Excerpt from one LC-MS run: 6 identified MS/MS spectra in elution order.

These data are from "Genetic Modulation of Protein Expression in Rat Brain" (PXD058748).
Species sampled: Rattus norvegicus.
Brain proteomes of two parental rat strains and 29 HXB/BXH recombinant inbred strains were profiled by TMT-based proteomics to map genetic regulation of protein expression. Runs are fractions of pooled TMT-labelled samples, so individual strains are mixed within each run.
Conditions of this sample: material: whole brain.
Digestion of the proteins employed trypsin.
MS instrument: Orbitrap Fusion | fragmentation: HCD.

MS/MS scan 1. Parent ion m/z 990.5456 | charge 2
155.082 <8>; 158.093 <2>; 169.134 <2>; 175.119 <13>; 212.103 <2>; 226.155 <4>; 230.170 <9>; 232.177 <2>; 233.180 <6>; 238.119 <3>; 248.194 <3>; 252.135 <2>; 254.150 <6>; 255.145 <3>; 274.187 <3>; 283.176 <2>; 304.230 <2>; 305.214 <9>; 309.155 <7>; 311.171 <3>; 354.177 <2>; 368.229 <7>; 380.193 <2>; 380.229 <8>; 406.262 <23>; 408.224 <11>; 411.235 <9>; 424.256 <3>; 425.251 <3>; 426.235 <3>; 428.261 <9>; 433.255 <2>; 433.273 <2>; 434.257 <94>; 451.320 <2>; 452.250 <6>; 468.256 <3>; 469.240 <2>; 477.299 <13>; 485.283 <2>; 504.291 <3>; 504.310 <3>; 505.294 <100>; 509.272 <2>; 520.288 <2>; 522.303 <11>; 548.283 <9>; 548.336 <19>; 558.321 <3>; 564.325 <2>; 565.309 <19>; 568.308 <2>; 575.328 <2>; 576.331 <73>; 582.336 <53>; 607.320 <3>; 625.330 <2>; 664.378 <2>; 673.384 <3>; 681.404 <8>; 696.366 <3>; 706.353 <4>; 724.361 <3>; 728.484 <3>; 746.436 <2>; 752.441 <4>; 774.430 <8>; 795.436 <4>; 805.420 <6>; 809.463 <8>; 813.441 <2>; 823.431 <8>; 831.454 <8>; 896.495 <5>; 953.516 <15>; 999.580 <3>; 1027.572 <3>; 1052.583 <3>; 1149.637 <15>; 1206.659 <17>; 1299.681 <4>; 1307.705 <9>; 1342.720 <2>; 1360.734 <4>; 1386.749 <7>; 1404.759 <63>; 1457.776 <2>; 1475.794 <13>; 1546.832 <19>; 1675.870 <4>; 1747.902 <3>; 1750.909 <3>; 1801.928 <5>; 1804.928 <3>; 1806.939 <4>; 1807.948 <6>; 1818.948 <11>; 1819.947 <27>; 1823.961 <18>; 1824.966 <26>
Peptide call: [TMTpro]-EAAPTGPVGSGAVPGPGVR
Probability: 99%
Matched intensity: 74%
Measured neutral mass: 1979.077 Da
Peak annotations: 155.082 = int(GP) | 158.093 = y1-NH3 | 175.119 = y1 | 212.103 = int(GPG) | 252.135 = int(PGP) | 254.150 = int(GPV) | 274.187 = y2 | 305.214 = cleaved tag | 309.155 = int(PGPG) | 311.171 = int(GPVG) | 406.262 = a1 | 408.224 = int(PGPGV) | 411.235 = y4-NH3 | 428.261 = y4 | 434.257 = b1 | 452.250 = int(PTGPV) | 468.256 = y5-NH3 | 469.240 = int(PVGSGA) | 477.299 = a2 | 485.283 = y5 | 505.294 = b2 | 509.272 = int(PTGPVG) | 548.336 = a3 | 558.321 = b3-H2O | 565.309 = y6-NH3 | 575.328 = y13²⁺ | 576.331 = b3 | 582.336 = y6 | 664.378 = y7-NH3 | 673.384 = b4 | 681.404 = y7 | 746.436 = a5 | 752.441 = y8 | 774.430 = b5 | 809.463 = y9 | 813.441 = b6-H2O | 831.454 = b6 | 896.495 = y10 | 953.516 = y11 | 999.580 = a8 | 1027.572 = b8 | 1052.583 = y12 | 1149.637 = y13 | 1206.659 = y14 | 1299.681 = b12 | 1307.705 = y15 | 1386.749 = y16-H2O | 1404.759 = y16 | 1457.776 = y17-H2O | 1475.794 = y17 | 1546.832 = y18

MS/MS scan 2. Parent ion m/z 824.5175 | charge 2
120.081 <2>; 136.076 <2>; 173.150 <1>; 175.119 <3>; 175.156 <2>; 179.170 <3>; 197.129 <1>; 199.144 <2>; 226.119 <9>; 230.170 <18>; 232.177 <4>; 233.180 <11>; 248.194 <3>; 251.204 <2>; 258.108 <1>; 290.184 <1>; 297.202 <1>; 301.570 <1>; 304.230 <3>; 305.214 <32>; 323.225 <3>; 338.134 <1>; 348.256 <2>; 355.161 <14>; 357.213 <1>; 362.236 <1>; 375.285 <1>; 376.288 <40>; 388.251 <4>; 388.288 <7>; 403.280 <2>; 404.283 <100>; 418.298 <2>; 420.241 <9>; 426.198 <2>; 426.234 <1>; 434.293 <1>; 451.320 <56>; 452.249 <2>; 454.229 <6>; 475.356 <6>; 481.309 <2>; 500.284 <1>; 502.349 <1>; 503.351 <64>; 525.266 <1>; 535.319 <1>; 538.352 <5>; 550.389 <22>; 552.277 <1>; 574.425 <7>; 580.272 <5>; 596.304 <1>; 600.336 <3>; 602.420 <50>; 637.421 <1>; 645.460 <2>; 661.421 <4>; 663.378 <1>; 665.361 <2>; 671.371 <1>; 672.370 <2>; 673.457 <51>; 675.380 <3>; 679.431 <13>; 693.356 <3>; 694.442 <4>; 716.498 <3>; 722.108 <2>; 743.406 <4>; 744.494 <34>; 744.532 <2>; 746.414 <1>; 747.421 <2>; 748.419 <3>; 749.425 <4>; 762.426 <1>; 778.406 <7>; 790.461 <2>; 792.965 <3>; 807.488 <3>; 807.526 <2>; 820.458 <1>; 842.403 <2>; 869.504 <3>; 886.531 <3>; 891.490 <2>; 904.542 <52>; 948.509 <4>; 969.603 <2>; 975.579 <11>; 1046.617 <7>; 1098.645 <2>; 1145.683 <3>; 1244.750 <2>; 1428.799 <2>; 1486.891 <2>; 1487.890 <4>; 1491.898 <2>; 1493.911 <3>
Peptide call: [TMTpro]-VVVAAPQEVK[TMTpro]
Probability: 99%
Matched intensity: 76%
Measured neutral mass: 1647.020 Da
Peak annotations: 199.144 = int(VV) | 226.119 = int(PQ) | 258.108 = int(QE) | 305.214 = cleaved tag | 355.161 = int(PQE) | 376.288 = a1 | 404.283 = b1 | 426.198 = int(APQE) | 434.293 = y1-NH3 | 451.320 = y1 | 454.229 = int(PQEV) | 475.356 = a2 | 503.351 = b2 | 550.389 = y2 | 574.425 = a3 | 602.420 = b3 | 645.460 = a4 | 661.421 = y3-H2O | 673.457 = b4 | 679.431 = y3 | 716.498 = a5 | 744.494 = b5 | 790.461 = y4-NH3 | 807.488 = y4 | 886.531 = y5-H2O | 904.542 = y5 | 969.603 = b7 | 975.579 = y6 | 1046.617 = y7 | 1098.645 = b8 | 1145.683 = y8 | 1244.750 = y9

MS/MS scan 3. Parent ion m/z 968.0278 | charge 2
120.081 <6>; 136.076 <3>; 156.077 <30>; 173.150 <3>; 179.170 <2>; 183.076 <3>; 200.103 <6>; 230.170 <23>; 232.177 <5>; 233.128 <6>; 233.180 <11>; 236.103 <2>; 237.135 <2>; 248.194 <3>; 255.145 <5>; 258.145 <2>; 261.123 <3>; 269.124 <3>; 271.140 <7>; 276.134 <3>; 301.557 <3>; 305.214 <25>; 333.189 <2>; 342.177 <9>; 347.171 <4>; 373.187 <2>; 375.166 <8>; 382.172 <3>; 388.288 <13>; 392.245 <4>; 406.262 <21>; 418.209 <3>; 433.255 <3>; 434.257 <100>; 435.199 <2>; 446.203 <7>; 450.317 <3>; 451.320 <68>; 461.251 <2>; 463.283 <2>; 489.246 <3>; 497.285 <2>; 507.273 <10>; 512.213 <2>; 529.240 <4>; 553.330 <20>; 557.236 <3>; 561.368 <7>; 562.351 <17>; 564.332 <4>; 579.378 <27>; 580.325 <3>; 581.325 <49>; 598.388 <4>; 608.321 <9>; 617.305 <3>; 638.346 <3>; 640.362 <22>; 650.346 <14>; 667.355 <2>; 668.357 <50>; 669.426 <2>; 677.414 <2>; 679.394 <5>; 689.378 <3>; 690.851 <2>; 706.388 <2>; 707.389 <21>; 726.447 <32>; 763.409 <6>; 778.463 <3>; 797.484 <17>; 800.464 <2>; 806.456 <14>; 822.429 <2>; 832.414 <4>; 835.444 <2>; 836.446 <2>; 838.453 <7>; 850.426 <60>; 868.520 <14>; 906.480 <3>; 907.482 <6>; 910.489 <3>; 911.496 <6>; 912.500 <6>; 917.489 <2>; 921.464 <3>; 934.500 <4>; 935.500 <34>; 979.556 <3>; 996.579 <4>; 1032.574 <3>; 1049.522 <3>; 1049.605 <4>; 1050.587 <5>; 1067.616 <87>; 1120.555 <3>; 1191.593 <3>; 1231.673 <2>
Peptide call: [TMTpro]-TGTLTENNMAFK[TMTpro]
Probability: 90%
Matched intensity: 13%
Measured neutral mass: 1934.041 Da
Peak annotations: 120.081 = Imm-F | 305.214 = cleaved tag | 406.262 = b1 | 451.320 = y1 | 463.283 = b2 | 564.332 = b3 | 598.388 = y2 | 669.426 = y3 | 677.414 = b4 | 778.463 = b5 | 800.464 = y4

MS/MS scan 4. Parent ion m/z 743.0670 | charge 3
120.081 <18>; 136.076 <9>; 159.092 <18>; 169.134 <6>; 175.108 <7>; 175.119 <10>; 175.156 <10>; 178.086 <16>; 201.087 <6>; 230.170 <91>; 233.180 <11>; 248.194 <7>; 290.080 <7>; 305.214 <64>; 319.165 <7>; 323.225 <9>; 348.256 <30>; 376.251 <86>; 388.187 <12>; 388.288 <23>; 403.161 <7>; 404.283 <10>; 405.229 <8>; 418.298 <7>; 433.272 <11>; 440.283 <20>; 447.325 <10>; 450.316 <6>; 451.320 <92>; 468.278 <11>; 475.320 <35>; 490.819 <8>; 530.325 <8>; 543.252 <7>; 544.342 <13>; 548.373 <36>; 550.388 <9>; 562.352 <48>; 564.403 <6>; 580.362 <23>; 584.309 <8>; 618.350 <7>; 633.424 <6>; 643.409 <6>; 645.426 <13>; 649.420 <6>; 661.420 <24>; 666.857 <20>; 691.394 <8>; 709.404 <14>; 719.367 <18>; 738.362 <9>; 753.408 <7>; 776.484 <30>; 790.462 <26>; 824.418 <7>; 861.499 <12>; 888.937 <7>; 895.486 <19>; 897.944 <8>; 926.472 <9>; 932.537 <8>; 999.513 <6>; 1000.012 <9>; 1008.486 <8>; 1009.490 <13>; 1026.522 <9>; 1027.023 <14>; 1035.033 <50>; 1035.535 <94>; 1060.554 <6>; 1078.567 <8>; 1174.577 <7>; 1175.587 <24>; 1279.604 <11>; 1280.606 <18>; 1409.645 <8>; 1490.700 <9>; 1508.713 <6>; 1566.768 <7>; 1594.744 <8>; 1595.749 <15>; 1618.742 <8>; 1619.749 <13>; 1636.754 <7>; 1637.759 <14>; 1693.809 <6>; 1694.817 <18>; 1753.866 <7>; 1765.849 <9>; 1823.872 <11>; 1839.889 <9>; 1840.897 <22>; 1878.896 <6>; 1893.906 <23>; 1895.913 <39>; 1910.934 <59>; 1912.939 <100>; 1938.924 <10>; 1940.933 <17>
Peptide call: [TMTpro]-AVSVEAAERDWEEK[TMTpro]
Probability: 99%
Matched intensity: 34%
Measured neutral mass: 2226.179 Da
Peak annotations: 159.092 = Imm-W | 305.214 = cleaved tag | 348.256 = a1 | 376.251 = b1 | 447.325 = a2 | 451.320 = y1 | 475.320 = b2 | 544.342 = b3-H2O | 562.352 = b3 | 580.362 = y2 | 633.424 = a4 | 643.409 = b4-H2O | 661.420 = b4 | 666.857 = b10²⁺ | 691.394 = y3-H2O | 709.404 = y3 | 719.367 = y9²⁺ | 790.462 = b5 | 824.418 = b12²⁺ | 861.499 = b6 | 888.937 = b13²⁺ | 895.486 = y4 | 926.472 = y13²⁺ | 932.537 = b7 | 1566.768 = y10

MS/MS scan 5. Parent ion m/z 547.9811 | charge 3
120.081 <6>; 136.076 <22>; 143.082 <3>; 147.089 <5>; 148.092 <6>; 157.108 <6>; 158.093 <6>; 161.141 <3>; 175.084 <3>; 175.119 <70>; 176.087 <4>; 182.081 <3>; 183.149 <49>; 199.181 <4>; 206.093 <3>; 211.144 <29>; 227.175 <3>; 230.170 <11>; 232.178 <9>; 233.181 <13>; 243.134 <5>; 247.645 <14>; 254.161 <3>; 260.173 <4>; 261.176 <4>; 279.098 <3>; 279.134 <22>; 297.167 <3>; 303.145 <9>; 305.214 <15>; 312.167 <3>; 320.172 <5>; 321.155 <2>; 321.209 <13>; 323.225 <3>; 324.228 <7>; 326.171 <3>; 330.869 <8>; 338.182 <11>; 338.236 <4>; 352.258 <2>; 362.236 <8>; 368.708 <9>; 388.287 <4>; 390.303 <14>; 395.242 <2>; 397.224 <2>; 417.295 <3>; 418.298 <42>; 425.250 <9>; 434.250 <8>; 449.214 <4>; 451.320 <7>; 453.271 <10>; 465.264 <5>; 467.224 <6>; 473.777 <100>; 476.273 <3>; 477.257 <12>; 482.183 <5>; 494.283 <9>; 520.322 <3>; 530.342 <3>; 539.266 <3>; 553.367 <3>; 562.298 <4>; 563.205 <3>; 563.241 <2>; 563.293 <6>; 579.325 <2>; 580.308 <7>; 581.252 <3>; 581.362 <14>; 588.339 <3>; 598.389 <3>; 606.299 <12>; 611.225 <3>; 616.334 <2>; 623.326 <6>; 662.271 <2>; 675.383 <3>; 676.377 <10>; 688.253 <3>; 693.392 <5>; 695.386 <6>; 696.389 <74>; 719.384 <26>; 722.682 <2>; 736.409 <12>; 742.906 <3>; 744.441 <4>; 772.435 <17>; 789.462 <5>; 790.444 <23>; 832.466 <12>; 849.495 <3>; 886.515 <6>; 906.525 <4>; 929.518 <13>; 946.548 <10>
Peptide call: [TMTpro]-LYDPLLEYRR
Probability: 98%
Matched intensity: 68%
Measured neutral mass: 1640.921 Da
Peak annotations: 136.076 = Imm-Y | 157.108 = y1-H2O | 158.093 = y1-NH3 | 175.119 = y1 | 183.149 = int(PL-CO) | 199.181 = int(LL-CO) | 211.144 = int(PL) | 227.175 = int(LL) | 243.134 = int(LE) | 247.645 = y3²⁺ | 279.098 = int(YD) | 305.214 = cleaved tag | 312.167 = y4²⁺ | 320.172 = int(YR) | 324.228 = int(PLL) | 326.171 = int(DPL) | 368.708 = y5²⁺ | 390.303 = a1 | 418.298 = b1 | 425.250 = y6²⁺ | 449.214 = int(EYR) | 453.271 = int(PLLE) | 465.264 = y7-NH3²⁺ | 473.777 = y7²⁺ | 476.273 = y3-H2O | 477.257 = y3-NH3 | 494.283 = y3 | 553.367 = a2 | 562.298 = int(LEYR) | 581.362 = b2 | 606.299 = y4-NH3 | 616.334 = int(PLLEY) | 623.326 = y4 | 696.389 = b3 | 719.384 = y5-NH3 | 736.409 = y5 | 772.435 = int(PLLEYR) | 832.466 = y6-NH3 | 849.495 = y6 | 906.525 = b5 | 929.518 = y7-NH3 | 946.548 = y7

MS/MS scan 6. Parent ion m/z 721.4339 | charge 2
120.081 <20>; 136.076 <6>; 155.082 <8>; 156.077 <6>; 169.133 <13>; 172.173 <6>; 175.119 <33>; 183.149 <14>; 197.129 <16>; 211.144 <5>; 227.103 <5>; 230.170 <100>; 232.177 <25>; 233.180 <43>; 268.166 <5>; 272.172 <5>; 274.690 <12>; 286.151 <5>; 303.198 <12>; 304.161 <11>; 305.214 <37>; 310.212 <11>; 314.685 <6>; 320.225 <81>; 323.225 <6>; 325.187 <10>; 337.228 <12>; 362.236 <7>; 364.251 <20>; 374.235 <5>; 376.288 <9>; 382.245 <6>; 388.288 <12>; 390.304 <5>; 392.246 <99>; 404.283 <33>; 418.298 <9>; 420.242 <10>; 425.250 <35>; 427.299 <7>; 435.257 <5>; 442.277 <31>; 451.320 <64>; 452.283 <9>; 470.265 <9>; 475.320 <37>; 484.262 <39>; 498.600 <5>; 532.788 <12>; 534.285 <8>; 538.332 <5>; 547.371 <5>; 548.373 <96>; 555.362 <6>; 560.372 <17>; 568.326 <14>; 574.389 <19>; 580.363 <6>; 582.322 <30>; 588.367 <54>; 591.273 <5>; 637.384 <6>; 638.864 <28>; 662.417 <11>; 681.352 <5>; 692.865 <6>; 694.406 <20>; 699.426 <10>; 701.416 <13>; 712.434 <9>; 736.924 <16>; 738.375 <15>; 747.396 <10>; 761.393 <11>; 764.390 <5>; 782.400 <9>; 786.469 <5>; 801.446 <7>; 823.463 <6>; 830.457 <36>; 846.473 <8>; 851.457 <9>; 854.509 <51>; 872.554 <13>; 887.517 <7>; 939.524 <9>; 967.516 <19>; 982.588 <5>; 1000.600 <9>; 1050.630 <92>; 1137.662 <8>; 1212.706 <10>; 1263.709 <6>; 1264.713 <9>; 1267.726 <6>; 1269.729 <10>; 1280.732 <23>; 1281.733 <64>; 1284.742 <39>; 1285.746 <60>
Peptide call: [TMTpro]-SPVPTTLPGLR
Probability: 90%
Matched intensity: 27%
Measured neutral mass: 1440.853 Da
Peak annotations: 175.119 = y1 | 268.166 = int(LPG) | 305.214 = cleaved tag | 364.251 = a1 | 392.246 = b1 | 425.250 = y4-NH3 | 442.277 = y4 | 538.332 = y5-NH3 | 555.362 = y5 | 560.372 = a3 | 588.367 = b3 | 712.434 = parent-H2O²⁺ | 786.469 = b5 | 854.509 = y8 | 887.517 = b6 | 982.588 = b7-H2O | 1000.600 = b7 | 1050.630 = y10